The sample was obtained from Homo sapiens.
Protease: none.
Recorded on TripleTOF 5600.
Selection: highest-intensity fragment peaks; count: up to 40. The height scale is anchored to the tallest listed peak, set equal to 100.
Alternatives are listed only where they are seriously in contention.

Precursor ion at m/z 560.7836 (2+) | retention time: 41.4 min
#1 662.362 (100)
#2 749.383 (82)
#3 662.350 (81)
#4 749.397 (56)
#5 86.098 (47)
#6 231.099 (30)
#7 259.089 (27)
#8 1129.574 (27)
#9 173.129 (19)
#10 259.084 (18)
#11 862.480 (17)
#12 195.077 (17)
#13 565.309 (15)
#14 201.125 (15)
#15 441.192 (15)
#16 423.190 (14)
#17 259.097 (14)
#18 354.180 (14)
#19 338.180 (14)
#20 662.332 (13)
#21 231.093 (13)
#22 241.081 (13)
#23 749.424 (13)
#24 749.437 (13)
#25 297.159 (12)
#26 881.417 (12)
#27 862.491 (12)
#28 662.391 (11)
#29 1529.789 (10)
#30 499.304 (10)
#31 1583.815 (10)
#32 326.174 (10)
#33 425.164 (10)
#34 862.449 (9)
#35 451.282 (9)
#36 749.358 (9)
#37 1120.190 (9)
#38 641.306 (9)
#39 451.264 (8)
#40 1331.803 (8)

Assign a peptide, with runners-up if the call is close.
EEISPNIRY (confidence 99%)

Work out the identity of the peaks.
* 86.098 = imm L/I
* 173.129 = IS-CO internal
* 201.125 = IS internal
* 231.099 = a2
* 241.081 = b2-H2O
* 259.089 = b2
* 338.180 = y2
* 441.192 = b4-H2O
* 451.264 = y3
* 565.309 = y4
* 662.362 = y5
* 749.397 = y6
* 862.480 = y7